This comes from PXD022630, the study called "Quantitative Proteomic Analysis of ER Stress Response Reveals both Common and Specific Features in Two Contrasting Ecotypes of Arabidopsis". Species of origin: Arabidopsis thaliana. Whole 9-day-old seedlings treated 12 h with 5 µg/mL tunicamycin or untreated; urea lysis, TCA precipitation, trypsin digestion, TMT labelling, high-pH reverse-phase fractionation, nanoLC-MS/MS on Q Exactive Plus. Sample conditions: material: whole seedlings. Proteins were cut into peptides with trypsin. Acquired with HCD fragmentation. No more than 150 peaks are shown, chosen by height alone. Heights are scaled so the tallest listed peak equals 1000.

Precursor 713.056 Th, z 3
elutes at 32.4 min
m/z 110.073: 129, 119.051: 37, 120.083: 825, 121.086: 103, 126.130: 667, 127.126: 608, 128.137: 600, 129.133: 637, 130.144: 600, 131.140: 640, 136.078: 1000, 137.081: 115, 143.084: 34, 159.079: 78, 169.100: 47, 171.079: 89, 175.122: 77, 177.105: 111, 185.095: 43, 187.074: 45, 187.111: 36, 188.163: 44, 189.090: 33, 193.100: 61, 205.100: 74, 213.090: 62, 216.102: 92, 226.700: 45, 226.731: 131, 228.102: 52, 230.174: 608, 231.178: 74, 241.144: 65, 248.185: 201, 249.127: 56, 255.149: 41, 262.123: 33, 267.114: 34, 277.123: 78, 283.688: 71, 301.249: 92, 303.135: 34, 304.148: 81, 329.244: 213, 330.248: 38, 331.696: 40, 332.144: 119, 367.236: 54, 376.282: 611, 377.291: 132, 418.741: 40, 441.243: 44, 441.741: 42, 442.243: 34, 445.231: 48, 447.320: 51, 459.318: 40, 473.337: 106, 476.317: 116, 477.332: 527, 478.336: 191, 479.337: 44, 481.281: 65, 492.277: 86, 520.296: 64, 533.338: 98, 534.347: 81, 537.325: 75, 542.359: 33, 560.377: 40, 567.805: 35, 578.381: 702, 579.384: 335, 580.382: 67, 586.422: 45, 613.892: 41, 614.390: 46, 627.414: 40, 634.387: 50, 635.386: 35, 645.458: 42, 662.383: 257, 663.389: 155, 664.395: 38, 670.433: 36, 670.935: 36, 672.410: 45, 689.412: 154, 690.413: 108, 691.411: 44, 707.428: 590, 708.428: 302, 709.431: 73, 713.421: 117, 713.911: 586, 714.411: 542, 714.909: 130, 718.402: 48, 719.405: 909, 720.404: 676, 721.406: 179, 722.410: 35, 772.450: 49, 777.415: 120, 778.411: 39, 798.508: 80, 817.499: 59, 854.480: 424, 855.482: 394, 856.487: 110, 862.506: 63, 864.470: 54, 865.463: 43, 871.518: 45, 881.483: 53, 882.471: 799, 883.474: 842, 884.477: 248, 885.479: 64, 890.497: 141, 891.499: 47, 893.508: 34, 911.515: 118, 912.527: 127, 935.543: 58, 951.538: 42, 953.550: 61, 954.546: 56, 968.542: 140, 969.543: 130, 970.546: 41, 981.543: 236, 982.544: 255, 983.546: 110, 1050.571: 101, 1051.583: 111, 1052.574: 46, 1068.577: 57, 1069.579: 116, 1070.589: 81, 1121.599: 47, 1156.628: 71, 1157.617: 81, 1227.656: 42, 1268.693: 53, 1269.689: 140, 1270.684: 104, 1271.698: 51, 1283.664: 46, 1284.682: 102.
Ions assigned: 376.282 y1 +K(tmt), 477.332 y2 +T, 578.381 y3 +T, 707.428 y4 +E, 911.515 y6 +GF, 968.542 y7 +G, 1069.579 y8 +T, 1156.628 y9 +S, 329.244 b1 +(tmt)-V, 476.317 b2 +F, 533.338 b3 +G, 662.383 b4 +E, 719.405 b5 +G, 882.471 b6 +Y, 981.543 b7 +V, 1068.577 b8 +S, 1283.664 b11 +TGG, 459.318 y2-H2O, 560.377 y3-H2O, 689.412 y4-H2O, 418.741 y5-H2O 2+, 893.508 y6-H2O, 1051.583 y8-H2O, 864.470 b6-H2O, 1050.571 b8-H2O, 301.249 a1, 634.387 a4, 691.411 a5, 854.480 a6, 953.550 a7, 159.079 internal TG, 169.100 internal VS-H2O, 171.079 internal ST-H2O, 177.105 internal FG-CO, 187.074 internal GE, 187.111 internal VS, 189.090 internal ST, 205.100 internal FG, 216.102 internal TGG, 249.127 internal FE-CO, 262.123 internal GGF, 277.123 internal FE, 303.135 internal STGG, 120.083 imm F, 136.078 imm Y, 230.174 intact tag, 126.130 reporter, 127.126 reporter, 128.137 reporter, 129.133 reporter, 130.144 reporter, 131.140 reporter, 121.086 imm F isotope, 137.081 imm Y isotope, 231.178 intact tag isotope, 330.248 b1 isotope, 377.291 y1 isotope, 478.336 y2 isotope, 479.337 y2 2nd isotope, 579.384 y3 isotope, 580.382 y3 2nd isotope, 635.386 a4 isotope, 663.389 b4 isotope, 664.395 b4 2nd isotope, 690.413 y4-H2O isotope, 708.428 y4 isotope, 709.431 y4 2nd isotope, 720.404 b5 isotope, 721.406 b5 2nd isotope, 722.410 b5 3rd isotope, 855.482 a6 isotope, 856.487 a6 2nd isotope, 865.463 b6-H2O isotope, 883.474 b6 isotope, 884.477 b6 2nd isotope, 885.479 b6 3rd isotope, 912.527 y6 isotope, 954.546 a7 isotope, 969.543 y7 isotope, 970.546 y7 2nd isotope, 982.544 b7 isotope, 983.546 b7 2nd isotope, 1052.574 y8-H2O isotope, 1070.589 y8 isotope, 1157.617 y9 isotope
Peptide candidates:
#1 (tmt)-VFGEGYVSTGGFETTK(tmt) [99%]
Explained intensity: 78%; Cleavages seen: 15 of 15; Observed mass: 2136.146 Da; Order not shown by the fragments: none